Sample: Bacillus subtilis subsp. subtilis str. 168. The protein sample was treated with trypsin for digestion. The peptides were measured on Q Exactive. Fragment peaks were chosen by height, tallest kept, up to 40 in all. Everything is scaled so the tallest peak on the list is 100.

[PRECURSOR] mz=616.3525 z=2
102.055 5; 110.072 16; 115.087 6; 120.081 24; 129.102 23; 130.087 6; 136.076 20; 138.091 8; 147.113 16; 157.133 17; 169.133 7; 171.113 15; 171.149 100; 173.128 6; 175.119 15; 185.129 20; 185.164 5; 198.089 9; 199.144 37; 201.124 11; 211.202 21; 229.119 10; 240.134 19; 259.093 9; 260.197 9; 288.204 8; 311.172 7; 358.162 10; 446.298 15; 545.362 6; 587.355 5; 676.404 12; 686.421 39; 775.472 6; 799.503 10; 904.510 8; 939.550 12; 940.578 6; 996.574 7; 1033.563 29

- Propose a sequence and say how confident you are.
  VVEEVMVSVLK
Estimated confidence: very high, 99%

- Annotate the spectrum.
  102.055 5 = Imm-E; 110.072 16 = ?; 115.087 6 = ?; 120.081 24 = ?; 129.102 23 = y_1-H2O; 130.087 6 = y_1-NH3; 136.076 20 = ?; 138.091 8 = ?; 147.113 16 = y_1; 157.133 17 = ?; 169.133 7 = ?; 171.113 15 = ?; 171.149 100 = a_2; 173.128 6 = ?; 175.119 15 = ?; 185.129 20 = ?; 185.164 5 = ?; 198.089 9 = ?; 199.144 37 = b_2; 201.124 11 = ?; 211.202 21 = ?; 229.119 10 = ?; 240.134 19 = ?; 259.093 9 = ?; 260.197 9 = y_2; 288.204 8 = ?; 311.172 7 = ?; 358.162 10 = int VEE; 446.298 15 = y_4; 545.362 6 = y_5; 587.355 5 = ?; 676.404 12 = y_6; 686.421 39 = ?; 775.472 6 = y_7; 799.503 10 = ?; 904.510 8 = y_8; 939.550 12 = ?; 940.578 6 = ?; 996.574 7 = ?; 1033.563 29 = y_9

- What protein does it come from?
  tRNA modification GTPase MnmE (mnmE, P25811), residues 63 to 73.

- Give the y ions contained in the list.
  y1, y2, y4, y5, y6, y7, y8 and y9.

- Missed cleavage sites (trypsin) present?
  Zero.